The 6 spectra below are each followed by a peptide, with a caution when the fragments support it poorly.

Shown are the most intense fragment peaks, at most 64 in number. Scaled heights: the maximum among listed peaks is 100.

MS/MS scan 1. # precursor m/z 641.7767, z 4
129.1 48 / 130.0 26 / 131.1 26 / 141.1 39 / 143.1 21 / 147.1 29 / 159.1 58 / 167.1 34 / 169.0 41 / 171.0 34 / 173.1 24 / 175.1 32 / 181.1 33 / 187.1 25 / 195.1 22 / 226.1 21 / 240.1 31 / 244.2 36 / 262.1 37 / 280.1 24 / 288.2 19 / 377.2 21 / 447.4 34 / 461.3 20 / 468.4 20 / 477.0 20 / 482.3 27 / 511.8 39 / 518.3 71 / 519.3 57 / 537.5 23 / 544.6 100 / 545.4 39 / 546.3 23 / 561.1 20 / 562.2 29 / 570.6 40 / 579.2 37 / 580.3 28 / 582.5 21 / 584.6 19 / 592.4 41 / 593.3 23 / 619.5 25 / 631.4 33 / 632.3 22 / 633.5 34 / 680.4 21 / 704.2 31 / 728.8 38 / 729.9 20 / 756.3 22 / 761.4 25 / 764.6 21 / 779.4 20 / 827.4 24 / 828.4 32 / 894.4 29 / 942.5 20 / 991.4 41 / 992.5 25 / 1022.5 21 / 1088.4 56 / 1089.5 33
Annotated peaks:
m/z 147.1: y1 +K
m/z 262.1: y2 +D
m/z 377.2: y3 +D
m/z 579.2: y5 +SD
m/z 779.4: y7 +TV
m/z 894.4: y8 +D
m/z 991.4: y9 +P
m/z 1088.4: y10 +P
m/z 159.1: b2 +TG
m/z 288.2: b3 +E
m/z 129.1: y1-H2O
m/z 562.2: y5-NH3
m/z 761.4: y7-H2O
m/z 141.1: b2-H2O
m/z 131.1: a2
m/z 992.5: y9 isotope
m/z 1089.5: y10 isotope
Candidates: {"TGEPS(+79.97)PPHDVLHEPPDTVSDDDK": 0.99}
Protein: RalA-binding protein 1 (Ralbp1, Q62172)

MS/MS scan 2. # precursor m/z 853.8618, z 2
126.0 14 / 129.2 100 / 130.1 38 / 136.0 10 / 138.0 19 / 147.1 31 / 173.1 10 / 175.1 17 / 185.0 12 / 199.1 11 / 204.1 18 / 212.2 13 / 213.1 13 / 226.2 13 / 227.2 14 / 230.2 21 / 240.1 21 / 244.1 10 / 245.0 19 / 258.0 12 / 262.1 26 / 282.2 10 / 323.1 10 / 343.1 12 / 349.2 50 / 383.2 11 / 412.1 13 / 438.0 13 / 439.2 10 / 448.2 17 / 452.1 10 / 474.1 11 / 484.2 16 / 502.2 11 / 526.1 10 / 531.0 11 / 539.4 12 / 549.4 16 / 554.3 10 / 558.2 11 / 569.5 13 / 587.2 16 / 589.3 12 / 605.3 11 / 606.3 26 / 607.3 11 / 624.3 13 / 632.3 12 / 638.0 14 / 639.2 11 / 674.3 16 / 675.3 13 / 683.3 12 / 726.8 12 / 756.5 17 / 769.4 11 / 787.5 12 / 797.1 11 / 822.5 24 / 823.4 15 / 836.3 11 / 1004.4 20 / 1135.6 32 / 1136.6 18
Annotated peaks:
m/z 147.1: y1 +K
m/z 262.1: y2 +D
m/z 349.2: y3 +S
m/z 448.2: y4 +V
m/z 549.4: y5 +T
m/z 606.3: y6 +G
m/z 822.5: y8 +SE
m/z 245.0: b2 +ED
m/z 474.1: b4 +TK
m/z 605.3: b5 +M
m/z 129.2: y1-H2O
m/z 589.3: y6-NH3
m/z 1004.4: y10-H3PO4
m/z 1135.6: y11-H3PO4
m/z 227.2: b2-H2O
m/z 587.2: b5-H2O
m/z 674.3: b6-H3PO4
m/z 787.5: b7-H3PO4
m/z 607.3: y6 isotope
m/z 823.4: y8 isotope
m/z 1136.6: y11-H3PO4 isotope
Candidates: {"EDTKMS(+79.97)ISEGTVSDK": 0.95}
Protein: Microtubule-associated protein 1B (Map1b, P14873)

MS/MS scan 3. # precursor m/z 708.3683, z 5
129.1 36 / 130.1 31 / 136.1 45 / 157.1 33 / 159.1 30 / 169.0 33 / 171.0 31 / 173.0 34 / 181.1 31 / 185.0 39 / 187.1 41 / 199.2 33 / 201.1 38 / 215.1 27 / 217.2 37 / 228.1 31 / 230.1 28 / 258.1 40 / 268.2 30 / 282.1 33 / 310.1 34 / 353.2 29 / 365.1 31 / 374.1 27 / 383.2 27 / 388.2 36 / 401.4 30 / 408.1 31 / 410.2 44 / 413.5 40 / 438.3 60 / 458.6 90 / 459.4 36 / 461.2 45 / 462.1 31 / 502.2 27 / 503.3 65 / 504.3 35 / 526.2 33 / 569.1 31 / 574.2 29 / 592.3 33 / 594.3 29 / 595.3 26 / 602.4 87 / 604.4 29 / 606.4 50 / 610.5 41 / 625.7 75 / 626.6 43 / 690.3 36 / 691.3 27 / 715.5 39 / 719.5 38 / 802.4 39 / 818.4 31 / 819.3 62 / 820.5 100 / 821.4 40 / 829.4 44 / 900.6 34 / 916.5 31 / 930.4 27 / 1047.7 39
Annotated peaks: nothing assigned
Candidates: not identified

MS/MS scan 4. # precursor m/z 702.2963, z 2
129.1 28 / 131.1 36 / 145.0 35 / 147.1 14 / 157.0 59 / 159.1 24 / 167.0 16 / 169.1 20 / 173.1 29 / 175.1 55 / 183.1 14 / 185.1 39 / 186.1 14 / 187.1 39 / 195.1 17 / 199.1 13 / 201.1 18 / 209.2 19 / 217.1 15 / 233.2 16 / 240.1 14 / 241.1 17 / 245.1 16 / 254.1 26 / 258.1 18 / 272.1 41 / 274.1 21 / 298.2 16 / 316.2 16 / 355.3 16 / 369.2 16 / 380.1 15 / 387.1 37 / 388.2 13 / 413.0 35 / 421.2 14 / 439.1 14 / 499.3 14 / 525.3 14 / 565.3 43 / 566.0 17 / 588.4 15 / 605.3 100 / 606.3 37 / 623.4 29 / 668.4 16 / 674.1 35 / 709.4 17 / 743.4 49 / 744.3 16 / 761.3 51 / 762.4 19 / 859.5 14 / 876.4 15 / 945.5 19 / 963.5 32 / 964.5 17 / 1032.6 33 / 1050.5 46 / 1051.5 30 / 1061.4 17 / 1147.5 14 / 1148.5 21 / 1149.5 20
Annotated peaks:
m/z 175.1: y1 +R
m/z 274.1: y2 +V
m/z 421.2: y3 +F
m/z 605.3: y5 +PS
m/z 387.1: y6++ +S(+79.97)
m/z 859.5: y7 +S
m/z 1061.4: y9 +SD
m/z 1148.5: y10 +S
m/z 623.4: y11++ +P
m/z 159.1: b2 +SA
m/z 157.0: y1-H2O
m/z 761.3: y7-H3PO4
m/z 876.4: y8-H3PO4
m/z 963.5: y9-H3PO4
m/z 1050.5: y10-H3PO4
m/z 1147.5: y11-H3PO4
m/z 1032.6: b11-H3PO4
m/z 131.1: a2
m/z 606.3: y5 isotope
m/z 762.4: y7-H3PO4 isotope
m/z 964.5: y9-H3PO4 isotope
m/z 1051.5: y10-H3PO4 isotope
Candidates: {"SAPSSDSS(+79.97)PSFVR": 0.85, "SAPSSDS(+79.97)SPSFVR": 0.15}
Positional isomers that this scan does not fully resolve.
Protein: Sterile alpha motif domain-containing protein 14 (Samd14, Q8K070)

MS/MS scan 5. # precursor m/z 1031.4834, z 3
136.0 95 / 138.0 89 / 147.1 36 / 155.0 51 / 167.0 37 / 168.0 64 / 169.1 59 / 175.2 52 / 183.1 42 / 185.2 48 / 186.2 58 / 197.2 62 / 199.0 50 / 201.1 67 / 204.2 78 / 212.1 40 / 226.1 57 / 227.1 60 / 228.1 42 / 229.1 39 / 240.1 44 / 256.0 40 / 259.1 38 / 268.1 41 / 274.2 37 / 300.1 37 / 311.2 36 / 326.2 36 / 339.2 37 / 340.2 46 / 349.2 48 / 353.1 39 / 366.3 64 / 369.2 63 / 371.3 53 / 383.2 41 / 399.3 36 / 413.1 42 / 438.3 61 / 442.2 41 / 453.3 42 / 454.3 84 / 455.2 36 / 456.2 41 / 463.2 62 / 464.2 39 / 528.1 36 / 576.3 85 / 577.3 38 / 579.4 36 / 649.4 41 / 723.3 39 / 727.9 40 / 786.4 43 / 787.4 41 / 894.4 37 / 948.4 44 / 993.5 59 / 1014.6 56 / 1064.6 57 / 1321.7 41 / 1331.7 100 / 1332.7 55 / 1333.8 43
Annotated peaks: nothing assigned
Candidates: unassigned

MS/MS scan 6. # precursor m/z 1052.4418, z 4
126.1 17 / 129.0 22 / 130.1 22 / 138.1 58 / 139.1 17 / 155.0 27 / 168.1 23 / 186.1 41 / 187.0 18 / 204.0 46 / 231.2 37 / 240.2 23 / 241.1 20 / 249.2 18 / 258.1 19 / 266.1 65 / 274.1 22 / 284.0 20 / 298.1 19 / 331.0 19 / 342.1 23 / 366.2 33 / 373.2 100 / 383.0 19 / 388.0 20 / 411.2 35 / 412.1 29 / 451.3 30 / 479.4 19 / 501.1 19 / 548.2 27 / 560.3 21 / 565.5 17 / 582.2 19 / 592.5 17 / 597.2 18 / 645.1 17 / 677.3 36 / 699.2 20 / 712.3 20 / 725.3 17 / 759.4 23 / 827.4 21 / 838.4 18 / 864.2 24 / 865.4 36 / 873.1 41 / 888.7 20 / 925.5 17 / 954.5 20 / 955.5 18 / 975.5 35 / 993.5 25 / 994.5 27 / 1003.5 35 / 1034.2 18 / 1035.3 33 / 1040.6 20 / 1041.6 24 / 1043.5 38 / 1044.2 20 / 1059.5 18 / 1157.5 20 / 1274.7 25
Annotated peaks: nothing assigned
Candidates: unassigned

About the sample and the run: Sample from Mus musculus. Acquired on Orbitrap Fusion Lumos. Expect fragment mass errors of up to 0.5 m/z.